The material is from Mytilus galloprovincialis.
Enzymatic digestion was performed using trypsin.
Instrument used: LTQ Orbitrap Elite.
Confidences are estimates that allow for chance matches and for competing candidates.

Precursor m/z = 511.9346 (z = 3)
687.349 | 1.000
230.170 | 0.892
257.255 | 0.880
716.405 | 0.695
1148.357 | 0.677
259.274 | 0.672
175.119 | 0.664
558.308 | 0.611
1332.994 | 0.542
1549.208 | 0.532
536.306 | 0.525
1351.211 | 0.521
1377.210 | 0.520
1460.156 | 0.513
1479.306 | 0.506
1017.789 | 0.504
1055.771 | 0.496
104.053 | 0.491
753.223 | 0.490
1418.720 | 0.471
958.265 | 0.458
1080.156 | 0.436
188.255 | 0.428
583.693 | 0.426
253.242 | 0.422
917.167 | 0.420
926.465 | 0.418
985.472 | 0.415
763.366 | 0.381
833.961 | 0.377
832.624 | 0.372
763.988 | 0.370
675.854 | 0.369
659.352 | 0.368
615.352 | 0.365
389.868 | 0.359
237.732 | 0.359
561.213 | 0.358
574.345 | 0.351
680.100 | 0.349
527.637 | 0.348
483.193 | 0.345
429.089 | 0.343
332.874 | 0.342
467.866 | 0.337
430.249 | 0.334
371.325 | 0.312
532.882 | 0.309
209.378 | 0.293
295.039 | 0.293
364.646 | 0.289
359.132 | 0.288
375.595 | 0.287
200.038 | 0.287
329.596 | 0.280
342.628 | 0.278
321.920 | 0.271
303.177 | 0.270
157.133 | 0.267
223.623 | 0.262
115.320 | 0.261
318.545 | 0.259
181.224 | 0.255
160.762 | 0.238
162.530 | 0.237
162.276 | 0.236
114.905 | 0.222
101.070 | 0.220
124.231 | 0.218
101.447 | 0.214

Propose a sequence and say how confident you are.
[+229.1629]-EAQEMTQALQR
Match confidence: very strong, 99%
Runners-up: n/a

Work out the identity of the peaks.
175.119 → y1 +R
303.177 → y2 +Q
615.352 → y5 +QAL
716.405 → y6 +T
430.249 → b2 +[+229.1629]-EA
558.308 → b3 +Q
687.349 → b4 +E
659.352 → a4
101.070 → imm. Q
104.053 → imm. M
230.170 → tag ion

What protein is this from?
dynamin GTPase (MGAL_10B014411, A0A8B6E6Z9), residues 682 to 692 (shared; other genes: 1).

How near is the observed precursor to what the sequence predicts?
Since the calculated m/z is 511.9346, the error works out to 0.0 ppm.

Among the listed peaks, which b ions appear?
b2, b3 and b4.